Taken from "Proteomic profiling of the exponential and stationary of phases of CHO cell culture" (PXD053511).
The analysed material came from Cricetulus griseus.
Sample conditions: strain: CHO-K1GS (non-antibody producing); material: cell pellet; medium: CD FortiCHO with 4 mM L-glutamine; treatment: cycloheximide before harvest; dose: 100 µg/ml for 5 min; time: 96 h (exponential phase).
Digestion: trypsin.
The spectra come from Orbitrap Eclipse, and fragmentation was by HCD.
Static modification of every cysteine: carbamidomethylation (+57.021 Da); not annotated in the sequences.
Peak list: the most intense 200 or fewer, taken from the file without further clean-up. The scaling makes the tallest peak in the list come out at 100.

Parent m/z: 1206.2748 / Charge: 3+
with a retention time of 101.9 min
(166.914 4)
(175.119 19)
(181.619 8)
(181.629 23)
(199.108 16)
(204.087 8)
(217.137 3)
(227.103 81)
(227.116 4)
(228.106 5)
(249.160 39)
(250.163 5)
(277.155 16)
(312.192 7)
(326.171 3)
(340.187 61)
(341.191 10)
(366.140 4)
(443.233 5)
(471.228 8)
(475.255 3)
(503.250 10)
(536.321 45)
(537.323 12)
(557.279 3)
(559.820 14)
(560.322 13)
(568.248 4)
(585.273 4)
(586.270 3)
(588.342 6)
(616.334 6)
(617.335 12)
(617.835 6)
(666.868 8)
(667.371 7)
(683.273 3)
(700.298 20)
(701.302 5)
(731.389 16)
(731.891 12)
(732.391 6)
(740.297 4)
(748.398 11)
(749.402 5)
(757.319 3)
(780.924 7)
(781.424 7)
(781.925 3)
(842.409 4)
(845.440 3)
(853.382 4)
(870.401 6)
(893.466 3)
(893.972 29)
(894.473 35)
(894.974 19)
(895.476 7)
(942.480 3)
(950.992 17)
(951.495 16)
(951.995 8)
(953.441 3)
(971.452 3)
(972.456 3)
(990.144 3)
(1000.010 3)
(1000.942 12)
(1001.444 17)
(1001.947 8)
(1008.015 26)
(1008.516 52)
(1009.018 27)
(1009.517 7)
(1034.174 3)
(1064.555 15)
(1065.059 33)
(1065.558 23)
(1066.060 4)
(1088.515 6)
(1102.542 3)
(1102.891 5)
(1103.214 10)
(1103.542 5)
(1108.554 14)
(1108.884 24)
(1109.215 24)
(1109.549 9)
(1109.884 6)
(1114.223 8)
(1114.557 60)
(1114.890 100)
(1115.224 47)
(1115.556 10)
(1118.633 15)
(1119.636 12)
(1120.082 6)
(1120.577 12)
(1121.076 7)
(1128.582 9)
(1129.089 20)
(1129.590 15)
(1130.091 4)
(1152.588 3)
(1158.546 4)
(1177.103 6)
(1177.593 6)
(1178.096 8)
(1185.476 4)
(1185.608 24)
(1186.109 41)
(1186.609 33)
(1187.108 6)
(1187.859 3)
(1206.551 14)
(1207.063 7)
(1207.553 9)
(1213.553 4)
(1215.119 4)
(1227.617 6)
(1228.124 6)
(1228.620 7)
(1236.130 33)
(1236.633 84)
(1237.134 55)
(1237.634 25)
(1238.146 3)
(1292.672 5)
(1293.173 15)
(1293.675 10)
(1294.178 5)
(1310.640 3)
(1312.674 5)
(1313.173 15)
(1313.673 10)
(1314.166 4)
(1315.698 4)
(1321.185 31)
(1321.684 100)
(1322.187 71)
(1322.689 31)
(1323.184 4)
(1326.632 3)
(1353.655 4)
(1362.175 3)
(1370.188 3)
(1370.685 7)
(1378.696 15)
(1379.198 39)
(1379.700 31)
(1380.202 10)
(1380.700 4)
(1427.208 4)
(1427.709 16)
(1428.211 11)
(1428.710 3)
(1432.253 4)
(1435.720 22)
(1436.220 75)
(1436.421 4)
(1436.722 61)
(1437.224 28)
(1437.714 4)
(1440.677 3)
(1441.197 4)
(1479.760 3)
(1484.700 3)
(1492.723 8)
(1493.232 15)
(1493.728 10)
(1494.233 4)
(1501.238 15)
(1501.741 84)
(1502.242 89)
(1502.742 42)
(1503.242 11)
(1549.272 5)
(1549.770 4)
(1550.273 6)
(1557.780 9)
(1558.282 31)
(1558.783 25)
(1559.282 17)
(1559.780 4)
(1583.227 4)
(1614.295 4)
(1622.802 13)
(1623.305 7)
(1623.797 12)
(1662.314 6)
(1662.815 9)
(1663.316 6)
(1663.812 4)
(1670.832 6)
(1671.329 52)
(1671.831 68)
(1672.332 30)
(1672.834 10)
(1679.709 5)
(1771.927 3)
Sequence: YLPEIMNDGLTNQINNPEVEVDITRPDTFIR, probability 99%
Modifications: none; Chemical formula: C158H250N42O53S; Error: +4.1 ppm; Matched intensity: 47%; Backbone bonds with an ion: 23 of 30; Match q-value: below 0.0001; Observed mass: 3615.803 Da; Residues the ladder does not order: Y1-L2, P3-E4, I23-R25, P26-D27, T28-I30
Annotated peaks: y1 at 175.119, a2 at 249.160, a2 M+1 at 250.163, b2 at 277.155, PEV internal at 326.171, LPE internal at 340.187, LPE internal M+1 at 341.191, PEIM internal at 471.228, a4 at 475.255, b4 at 503.250, y4 at 536.321, y4 M+1 at 537.323, y9++ at 559.820, y9++ M+1 at 560.322, PEIMN internal at 585.273, PEIMN internal M+1 at 586.270, a5 at 588.342, b5 at 616.334, y10++ at 617.335, y10++ M+1 at 617.835, y11++ at 666.868, y11++ M+1 at 667.371, PEIMND internal at 700.298, PEIMND internal M+1 at 701.302, y12++ at 731.389, y12++ M+1 at 731.891, y12++ M+2 at 732.391, y6 at 748.398, y6 M+1 at 749.402, y13++ at 780.924, y13++ M+1 at 781.424, y13++ M+2 at 781.925, y14++ at 845.440, y15++ at 893.972, y15++ M+1 at 894.473, y15++ M+2 at 894.974, y15++ M+3 at 895.476, y16-NH3++ at 942.480, y16++ at 950.992, y16++ M+1 at 951.495, y16++ M+2 at 951.995, y17++ at 1008.015, y17++ M+1 at 1008.516, y17++ M+2 at 1009.018, y17++ M+3 at 1009.517, y18++ at 1064.555, y18++ M+1 at 1065.059, y18++ M+2 at 1065.558, y18++ M+3 at 1066.060, y29+++ at 1114.223, y9 at 1118.633, y9 M+1 at 1119.636, y19-NH3++ at 1120.082, y19-NH3++ M+1 at 1120.577, y19-NH3++ M+2 at 1121.076, y19++ at 1128.582, y19++ M+1 at 1129.089, y19++ M+2 at 1129.590, y19++ M+3 at 1130.091, y20-NH3++ at 1177.103, y20++ at 1185.608, y20++ M+1 at 1186.109, y20++ M+2 at 1186.609, y20++ M+3 at 1187.108, y21-NH3++ at 1227.617, y21-NH3++ M+1 at 1228.124, y21-NH3++ M+2 at 1228.620, y21++ at 1236.130, y21++ M+1 at 1236.633, y21++ M+2 at 1237.134, y21++ M+3 at 1237.634, y22++ at 1292.672, y23-NH3++ at 1312.674, y23-NH3++ M+1 at 1313.173, y23-NH3++ M+2 at 1313.673, y23-NH3++ M+3 at 1314.166, y11-NH3 at 1315.698, y23++ at 1321.185, y24-NH3++ at 1370.188, y24-NH3++ M+1 at 1370.685, y24++ at 1378.696, y24++ M+1 at 1379.198, y24++ M+2 at 1379.700, y24++ M+3 at 1380.202, y25-NH3++ at 1427.208, y25++ at 1435.720, y26-NH3++ at 1492.723, y26-NH3++ M+1 at 1493.232, y26-NH3++ M+2 at 1493.728, y26-NH3++ M+3 at 1494.233, y26++ at 1501.238, y27-NH3++ at 1549.272, y27-NH3++ M+1 at 1549.770, y27-NH3++ M+2 at 1550.273, y27++ at 1557.780, y29-NH3++ at 1662.314, y29-NH3++ M+1 at 1662.815, y29-NH3++ M+2 at 1663.316, y29-NH3++ M+3 at 1663.812, y29++ at 1670.832